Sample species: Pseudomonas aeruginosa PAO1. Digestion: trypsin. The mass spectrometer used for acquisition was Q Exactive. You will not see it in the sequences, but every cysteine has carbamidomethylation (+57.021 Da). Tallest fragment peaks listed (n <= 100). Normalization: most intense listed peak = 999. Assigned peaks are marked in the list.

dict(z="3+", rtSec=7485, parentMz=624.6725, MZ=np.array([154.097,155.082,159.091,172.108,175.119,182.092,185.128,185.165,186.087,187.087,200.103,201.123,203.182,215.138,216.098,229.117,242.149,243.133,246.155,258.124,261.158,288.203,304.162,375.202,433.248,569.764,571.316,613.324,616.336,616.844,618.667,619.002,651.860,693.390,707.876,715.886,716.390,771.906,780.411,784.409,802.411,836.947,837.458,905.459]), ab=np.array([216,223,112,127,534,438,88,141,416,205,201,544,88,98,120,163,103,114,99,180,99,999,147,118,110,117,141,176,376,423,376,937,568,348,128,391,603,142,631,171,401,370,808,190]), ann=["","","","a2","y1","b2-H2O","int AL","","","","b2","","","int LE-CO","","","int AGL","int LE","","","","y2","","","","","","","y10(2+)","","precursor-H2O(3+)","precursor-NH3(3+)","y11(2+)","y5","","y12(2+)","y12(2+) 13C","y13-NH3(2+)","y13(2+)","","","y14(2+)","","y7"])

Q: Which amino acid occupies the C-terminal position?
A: The residue is arginine (R).

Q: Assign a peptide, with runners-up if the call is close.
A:
1. QALEQAGLRPDYLEIR [99%]